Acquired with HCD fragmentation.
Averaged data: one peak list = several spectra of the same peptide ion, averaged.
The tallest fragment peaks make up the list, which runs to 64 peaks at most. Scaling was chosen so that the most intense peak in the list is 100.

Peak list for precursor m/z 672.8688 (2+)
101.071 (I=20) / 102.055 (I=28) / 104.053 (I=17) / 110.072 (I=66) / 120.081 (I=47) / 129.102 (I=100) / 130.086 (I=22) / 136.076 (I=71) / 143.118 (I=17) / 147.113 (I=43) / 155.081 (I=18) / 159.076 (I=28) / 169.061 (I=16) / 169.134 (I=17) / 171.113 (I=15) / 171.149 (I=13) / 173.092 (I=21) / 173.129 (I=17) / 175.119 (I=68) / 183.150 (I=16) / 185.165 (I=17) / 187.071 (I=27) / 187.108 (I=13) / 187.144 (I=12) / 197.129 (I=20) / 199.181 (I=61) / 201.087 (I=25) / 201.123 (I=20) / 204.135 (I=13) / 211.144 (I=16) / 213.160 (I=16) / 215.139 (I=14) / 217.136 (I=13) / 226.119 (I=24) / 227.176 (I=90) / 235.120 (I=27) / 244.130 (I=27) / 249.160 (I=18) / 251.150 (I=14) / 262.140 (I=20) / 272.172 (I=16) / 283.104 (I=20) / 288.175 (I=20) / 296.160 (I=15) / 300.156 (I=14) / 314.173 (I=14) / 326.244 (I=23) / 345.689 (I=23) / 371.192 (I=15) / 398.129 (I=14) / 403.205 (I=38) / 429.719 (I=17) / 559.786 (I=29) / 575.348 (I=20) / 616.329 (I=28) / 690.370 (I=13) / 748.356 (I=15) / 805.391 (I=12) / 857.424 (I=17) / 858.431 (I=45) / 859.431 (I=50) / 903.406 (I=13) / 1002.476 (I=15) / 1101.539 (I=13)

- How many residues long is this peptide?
  Number of residues: 11.

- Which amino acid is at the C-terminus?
  Arginine [R].

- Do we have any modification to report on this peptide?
  None.

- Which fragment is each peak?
  y1 at 175.119; y4 at 575.348; y5 at 690.370; y5(2+) at 345.689; y6 at 805.391; y6(2+) at 403.205; y9(2+) at 559.786; y10(2+) at 616.329; b2 at 227.176; b3 at 326.244; y7-17 at 903.406; y8-17 at 1002.476; y9-17 at 1101.539; a2 at 199.181; internal-VVD at 314.173; M immonium at 104.053

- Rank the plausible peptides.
    ILVVDDDMRLR (high)

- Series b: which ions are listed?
  b2 and b3.

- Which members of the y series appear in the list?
  y1, y4, y5, y6, y9 and y10.